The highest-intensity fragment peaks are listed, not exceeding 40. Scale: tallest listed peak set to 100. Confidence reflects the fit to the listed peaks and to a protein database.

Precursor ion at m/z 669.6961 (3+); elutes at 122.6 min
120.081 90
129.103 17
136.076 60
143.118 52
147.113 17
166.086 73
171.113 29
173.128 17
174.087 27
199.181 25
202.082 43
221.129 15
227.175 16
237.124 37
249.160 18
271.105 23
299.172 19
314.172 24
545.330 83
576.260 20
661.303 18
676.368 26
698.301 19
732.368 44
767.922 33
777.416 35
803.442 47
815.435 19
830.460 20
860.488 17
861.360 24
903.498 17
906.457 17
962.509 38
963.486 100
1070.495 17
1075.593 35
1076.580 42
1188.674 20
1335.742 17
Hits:
1. NSSLAGAAFLLFC(+45.99)LLHKR [0.90]
Mods: methylthio (MMTS) blocking on C13
Theoretical neutral mass: 2006.0594 Da
Mass error: +3.5 ppm
Matched intensity: 31%
From protein: ATP-binding cassette sub-family D member 3 (Abcd3, P16970)
Location: 12-29
Order not shown by the fragments: N1-S2, S3-L4, G6-A8, C13-R18
Identified fragments: imm F = 120.081, a2 = 174.087, b2 = 202.082, b3-H2O = 271.105, y13²⁺ = 767.922, y14²⁺ = 803.442, y6 = 815.435, y16²⁺ = 903.498, y7 = 962.509, y8 = 1075.593, y9 = 1188.674, y10 = 1335.742

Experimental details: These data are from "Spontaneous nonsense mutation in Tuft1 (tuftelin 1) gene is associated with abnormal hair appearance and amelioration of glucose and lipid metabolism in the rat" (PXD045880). Sampled organism(s): Rattus norvegicus. Sample conditions: strain: BXH6 recombinant inbred; material: liver; genotype: wild type. Cleavage enzyme: trypsin. Data were collected with HCD fragmentation on Orbitrap Exploris 480.